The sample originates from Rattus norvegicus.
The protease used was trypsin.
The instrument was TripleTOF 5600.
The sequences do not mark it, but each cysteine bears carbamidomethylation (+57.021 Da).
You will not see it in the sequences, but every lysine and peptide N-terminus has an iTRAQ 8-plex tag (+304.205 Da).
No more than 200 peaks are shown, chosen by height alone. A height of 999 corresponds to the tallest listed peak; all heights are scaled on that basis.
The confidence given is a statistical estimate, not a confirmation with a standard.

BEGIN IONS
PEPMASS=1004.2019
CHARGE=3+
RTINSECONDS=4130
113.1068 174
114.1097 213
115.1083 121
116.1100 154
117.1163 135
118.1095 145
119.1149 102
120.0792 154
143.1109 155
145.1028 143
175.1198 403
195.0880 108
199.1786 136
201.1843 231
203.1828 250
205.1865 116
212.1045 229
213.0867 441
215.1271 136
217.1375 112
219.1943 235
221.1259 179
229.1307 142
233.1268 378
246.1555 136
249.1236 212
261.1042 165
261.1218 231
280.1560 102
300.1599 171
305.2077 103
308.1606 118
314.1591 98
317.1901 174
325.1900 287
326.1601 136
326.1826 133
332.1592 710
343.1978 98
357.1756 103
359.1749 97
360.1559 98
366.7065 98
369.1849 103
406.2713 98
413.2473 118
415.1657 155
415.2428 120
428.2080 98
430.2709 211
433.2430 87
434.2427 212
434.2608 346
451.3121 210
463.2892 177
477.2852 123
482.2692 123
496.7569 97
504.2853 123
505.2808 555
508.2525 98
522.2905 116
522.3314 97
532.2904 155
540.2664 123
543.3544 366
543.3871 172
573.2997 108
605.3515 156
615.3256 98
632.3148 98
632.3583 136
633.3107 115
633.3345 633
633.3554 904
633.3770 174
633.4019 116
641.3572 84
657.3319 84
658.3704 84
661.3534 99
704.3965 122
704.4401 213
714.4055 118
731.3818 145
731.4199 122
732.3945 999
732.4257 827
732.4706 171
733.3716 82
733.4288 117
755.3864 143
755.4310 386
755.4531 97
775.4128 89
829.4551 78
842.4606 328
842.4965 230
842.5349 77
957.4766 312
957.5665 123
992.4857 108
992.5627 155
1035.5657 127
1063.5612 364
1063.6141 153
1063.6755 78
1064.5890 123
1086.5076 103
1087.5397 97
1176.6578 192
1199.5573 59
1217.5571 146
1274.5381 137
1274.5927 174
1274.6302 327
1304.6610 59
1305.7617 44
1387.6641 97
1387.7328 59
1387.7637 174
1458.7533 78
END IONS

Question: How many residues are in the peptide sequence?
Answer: 25 residues in total.

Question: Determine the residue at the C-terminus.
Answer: R (arginine).

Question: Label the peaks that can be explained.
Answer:
- 175.1198: y1
- 246.1555: y2
- 317.1901: y3
- 430.2709: y4
- 543.3544: y5
- 658.3704: y6
- 755.4310: y7
- 842.4606: y8
- 957.4766: y9
- 1217.5571: y11
- 1274.5927: y12
- 1387.6641: y13
- 434.2608: b1
- 505.2808: b2
- 633.3554: b3
- 732.4257: b4
- 829.4551: b5
- 1063.5612: b7
- 1176.6578: b8
- 229.1307: y2-NH3
- 300.1599: y3-NH3
- 413.2473: y4-NH3
- 641.3572: y6-NH3
- 1199.5573: y11-H2O
- 615.3256: b3-H2O
- 714.4055: b4-H2O
- 1387.7637: b10-H2O
- 477.2852: a2
- 605.3515: a3
- 1035.5657: a7
- 332.1592: int. PYA
- 433.2430: int. TFAI
- 573.2997: int. PYALQ
- 305.2077: intact tag
- 113.1068: reporter ion
- 114.1097: reporter ion
- 115.1083: reporter ion
- 116.1100: reporter ion
- 117.1163: reporter ion
- 118.1095: reporter ion
- 119.1149: reporter ion
- 733.4288: b4+i

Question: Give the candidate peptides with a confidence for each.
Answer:
- EAQVPYALQTFAIGMEDSPDLLAAR [99%]

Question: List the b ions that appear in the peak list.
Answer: b1, b2, b3, b4, b5, b7 and b8.

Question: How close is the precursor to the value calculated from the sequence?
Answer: The computed m/z is 1004.1881; the error is therefore +13.8 ppm.

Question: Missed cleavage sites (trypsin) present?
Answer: Missed cleavages: none.

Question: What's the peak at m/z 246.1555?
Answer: m/z 246.1555: y2, the last 2 residues (AR), charge 1+.